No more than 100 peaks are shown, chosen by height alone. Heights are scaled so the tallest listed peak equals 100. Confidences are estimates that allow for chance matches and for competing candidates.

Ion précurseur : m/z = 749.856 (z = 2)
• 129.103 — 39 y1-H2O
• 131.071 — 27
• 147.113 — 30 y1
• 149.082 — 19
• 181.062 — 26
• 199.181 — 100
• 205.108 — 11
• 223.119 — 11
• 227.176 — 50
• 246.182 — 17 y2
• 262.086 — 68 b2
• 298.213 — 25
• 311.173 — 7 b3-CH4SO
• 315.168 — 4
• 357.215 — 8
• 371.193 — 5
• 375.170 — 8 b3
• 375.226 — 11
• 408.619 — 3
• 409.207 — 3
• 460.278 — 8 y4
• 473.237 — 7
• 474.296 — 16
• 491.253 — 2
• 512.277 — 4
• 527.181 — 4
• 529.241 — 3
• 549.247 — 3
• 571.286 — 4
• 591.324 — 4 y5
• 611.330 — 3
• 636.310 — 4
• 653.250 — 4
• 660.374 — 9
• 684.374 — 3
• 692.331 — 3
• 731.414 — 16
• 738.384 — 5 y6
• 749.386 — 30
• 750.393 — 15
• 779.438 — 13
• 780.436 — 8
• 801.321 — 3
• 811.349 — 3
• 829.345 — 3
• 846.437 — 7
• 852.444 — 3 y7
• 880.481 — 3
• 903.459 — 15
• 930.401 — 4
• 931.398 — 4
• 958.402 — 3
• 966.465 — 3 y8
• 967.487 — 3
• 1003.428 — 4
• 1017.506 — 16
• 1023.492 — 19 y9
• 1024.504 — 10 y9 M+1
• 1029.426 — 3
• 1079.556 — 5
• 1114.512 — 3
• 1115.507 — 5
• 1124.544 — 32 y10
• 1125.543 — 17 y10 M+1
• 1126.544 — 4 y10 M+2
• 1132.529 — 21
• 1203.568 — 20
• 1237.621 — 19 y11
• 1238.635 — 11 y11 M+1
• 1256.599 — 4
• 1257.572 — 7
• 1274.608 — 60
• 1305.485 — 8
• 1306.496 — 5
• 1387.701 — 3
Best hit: NM(+15.99)ITGNNFMDVVK (high, 99%)
Elemental formula: C63H103N17O21S2; Calculated mass: 1497.6956 Da; Matched intensity: 31%; Bonds covered: 10 of 12; Protein: Merozoite surface protein 9 (MSP9, Q8I5D2); Taxon: Plasmodium falciparum; Order not fixed by the main ion series: N1-M2, D10-V11

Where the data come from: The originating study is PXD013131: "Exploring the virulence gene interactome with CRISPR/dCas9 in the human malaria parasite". The analysed material came from Plasmodium falciparum 3D7. Sample conditions: strain: 3D7. Digestion of the proteins employed trypsin. Acquired on Q Exactive HF-X with HCD.